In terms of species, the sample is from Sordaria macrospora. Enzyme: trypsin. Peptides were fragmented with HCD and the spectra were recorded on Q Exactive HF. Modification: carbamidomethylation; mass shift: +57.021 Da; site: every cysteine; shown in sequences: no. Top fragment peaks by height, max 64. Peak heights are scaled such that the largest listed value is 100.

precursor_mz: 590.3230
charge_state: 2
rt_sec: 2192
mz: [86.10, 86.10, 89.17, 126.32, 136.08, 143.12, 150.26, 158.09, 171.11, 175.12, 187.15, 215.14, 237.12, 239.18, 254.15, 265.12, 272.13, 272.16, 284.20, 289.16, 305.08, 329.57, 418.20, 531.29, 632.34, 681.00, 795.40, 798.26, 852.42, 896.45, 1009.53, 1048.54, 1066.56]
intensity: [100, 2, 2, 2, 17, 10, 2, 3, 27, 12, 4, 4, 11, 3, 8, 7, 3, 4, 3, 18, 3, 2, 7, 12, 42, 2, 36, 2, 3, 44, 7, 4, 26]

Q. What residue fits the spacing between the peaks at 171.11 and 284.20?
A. The residue matching the gap of 113.09 is leucine or isoleucine (L/I), residue mass 113.08.

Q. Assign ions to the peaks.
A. y1 = 175.12; y2 = 289.16; y3 = 418.20; y4 = 531.29; y5 = 632.34; y6 = 795.40; y7 = 896.45; y8 = 1009.53; y9 = 1066.56; b2 = 171.11; b3 = 284.20; y1-NH3 = 158.09; y2-NH3 = 272.13; y9-H2O = 1048.54; a2 = 143.12; internal-LT-CO = 187.15; internal-LT = 215.14; internal-TY-CO = 237.12; internal-GLT-H2O = 254.15; internal-TY = 265.12; internal-GLT = 272.16; Imm-L/I = 86.10; Imm-Y = 136.08

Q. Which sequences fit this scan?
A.
1. IGLTYTLENR (0.99)

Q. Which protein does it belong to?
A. Ribosome quality control complex subunit 2 (SMACR_01600, A0A8S8ZWV0), residues 147 to 156.